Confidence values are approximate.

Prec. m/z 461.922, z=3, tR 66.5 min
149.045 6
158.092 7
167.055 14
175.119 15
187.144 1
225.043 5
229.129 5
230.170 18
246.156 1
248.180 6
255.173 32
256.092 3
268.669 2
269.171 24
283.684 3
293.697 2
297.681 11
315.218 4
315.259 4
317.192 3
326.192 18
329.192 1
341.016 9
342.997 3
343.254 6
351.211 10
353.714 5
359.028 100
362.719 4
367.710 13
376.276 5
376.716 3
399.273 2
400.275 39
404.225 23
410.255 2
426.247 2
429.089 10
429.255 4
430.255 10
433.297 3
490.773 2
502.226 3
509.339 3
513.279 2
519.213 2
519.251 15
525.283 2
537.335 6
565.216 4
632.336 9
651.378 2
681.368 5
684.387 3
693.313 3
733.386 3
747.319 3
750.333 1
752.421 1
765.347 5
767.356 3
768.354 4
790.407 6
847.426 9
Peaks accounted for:
| m/z | ion |
|---|---|
| 175.119 | y1+ +R |
| 246.156 | y2+ +A |
| 317.192 | y3+ +A |
| 404.225 | y4+ +S |
| 519.251 | y5+ +D |
| 632.336 | y6+ +L |
| 733.386 | y7+ +T |
| 790.407 | y8+ +G |
| 847.426 | y9+ +G |
| 343.254 | b1+ +[TMT6plex]-I |
| 400.275 | b2+ +G |
| 537.335 | b3+ +H |
| 269.171 | b3++ |
| 297.681 | b4++ +G |
| 651.378 | b5+ +G |
| 326.192 | b5++ |
| 752.421 | b6+ +T |
| 376.716 | b6++ |
| 490.773 | b8++ +LD |
| 158.092 | y1-NH3+ |
| 229.129 | y2-NH3+ |
| 502.226 | y5-NH3+ |
| 367.710 | b6-H2O++ |
| 525.283 | b9-H2O++ |
| 315.259 | a1+ |
| 509.339 | a3+ |
| 230.170 | whole tag |
Leading candidate: [TMT6plex]-IGHGGTLDSAAR
Certainty: confident
Mods: a TMT 6/10/11-plex tag on the N-terminus
Formula: C55[13C]4H99N18[15N]O19
Intensity explained: 47%
Protein: Pseudouridylate synthase TRUB1 (TRUB1, Q8WWH5)
Location: 114-125
Organism: Homo sapiens
Precursor neutral mass: 1382.744 Da
Stretches of unproven order: none

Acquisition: Organism of origin: Homo sapiens. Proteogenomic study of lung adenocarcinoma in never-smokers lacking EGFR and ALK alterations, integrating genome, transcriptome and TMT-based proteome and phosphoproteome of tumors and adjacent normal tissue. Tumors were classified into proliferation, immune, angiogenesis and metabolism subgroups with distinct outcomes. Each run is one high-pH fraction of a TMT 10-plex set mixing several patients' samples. Conditions of this sample: material: lung tissue; clinical group: never-smoker lung adenocarcinoma without EGFR or ALK alteration; extract: tryptic peptides, high-pH reversed-phase fraction, global proteome; fraction: 12. For digestion, trypsin was used. Spectra were recorded on Q Exactive using HCD fragmentation.